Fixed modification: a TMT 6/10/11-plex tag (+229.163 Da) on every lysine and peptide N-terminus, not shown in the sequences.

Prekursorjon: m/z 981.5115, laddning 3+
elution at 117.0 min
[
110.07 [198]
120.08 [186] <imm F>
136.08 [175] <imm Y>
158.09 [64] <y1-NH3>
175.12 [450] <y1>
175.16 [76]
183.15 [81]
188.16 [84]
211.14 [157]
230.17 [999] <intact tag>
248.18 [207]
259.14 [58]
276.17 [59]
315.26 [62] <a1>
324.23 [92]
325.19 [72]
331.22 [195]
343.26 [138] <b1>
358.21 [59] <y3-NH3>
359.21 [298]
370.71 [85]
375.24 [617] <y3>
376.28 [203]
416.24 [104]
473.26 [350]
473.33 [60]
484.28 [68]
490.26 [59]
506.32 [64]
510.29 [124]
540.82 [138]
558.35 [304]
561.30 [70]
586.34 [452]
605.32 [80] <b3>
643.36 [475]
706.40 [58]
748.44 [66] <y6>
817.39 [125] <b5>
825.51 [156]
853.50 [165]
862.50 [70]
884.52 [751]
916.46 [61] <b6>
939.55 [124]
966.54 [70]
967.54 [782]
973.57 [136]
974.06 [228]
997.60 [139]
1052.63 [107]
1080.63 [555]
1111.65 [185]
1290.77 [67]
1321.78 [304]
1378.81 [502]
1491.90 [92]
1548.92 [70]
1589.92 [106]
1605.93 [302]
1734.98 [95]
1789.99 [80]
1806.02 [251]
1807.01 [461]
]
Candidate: IM[Oxidation]DPDVITGYNIQNFDLPYLISR
Estimated probability: 90%
Competing matches: -
Error: +1.0 ppm
Backbone bonds with an ion: 7 of 22
From protein: DNA polymerase delta catalytic subunit (POLD1, P28340)
Residues: 387-409
Species: Homo sapiens

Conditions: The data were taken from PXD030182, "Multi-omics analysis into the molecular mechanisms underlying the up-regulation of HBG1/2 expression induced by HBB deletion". The sample derives from Homo sapiens. The study asks how homozygous knockout of HBB in the human erythroid progenitor cell line HUDEP2 leads to up-regulation of HBG1/2 (fetal globin). Wild-type and HBB-knockout cells (three biological replicates each) were compared by ATAC-seq, RNA-seq, TMT-labelled proteomics and TiO2-enriched phosphoproteomics. The sample: strain: HUDEP2; material: cells; mixed conditions: wild type and HBB knockout. Cleavage enzyme: trypsin. MS/MS on LTQ Orbitrap, fragmentation by HCD.